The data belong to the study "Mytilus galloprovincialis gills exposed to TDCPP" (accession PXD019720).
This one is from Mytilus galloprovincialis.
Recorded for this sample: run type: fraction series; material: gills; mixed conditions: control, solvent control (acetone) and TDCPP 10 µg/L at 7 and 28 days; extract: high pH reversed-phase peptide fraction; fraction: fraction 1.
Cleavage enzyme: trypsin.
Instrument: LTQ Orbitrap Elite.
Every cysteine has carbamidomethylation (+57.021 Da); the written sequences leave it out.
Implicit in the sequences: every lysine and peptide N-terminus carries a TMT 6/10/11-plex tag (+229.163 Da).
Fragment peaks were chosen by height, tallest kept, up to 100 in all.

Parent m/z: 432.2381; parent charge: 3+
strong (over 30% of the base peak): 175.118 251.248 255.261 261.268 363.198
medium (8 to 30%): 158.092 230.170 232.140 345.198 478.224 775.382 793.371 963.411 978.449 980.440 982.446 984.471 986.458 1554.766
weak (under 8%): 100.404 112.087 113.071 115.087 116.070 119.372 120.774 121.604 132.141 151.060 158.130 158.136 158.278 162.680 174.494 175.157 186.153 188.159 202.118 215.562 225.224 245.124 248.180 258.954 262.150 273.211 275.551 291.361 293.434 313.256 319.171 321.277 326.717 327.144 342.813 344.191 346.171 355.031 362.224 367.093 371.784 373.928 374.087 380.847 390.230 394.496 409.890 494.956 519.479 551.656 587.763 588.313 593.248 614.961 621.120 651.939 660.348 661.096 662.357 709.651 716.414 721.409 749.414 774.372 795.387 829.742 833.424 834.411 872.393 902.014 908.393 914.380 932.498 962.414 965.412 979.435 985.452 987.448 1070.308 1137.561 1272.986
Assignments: 175.118: y_1 | 262.150: y_2 | 363.198: y_3 | 478.224: y_4 | 593.248: y_5 | 345.198: b_1 | 932.498: b_4 | 158.092: y_1-17 | 245.124: y_2-17 | 346.171: y_3-17 | 112.087: imm(R-17) | 230.170: whole tag
Call: DKDDTSR
Posterior probability: 99%
Alternative assignments: none in contention
Error: -0.4 ppm; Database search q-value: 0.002; Taxon: Mytilus galloprovincialis; Precursor neutral mass: 1293.692 Da; Stretches of unproven order: none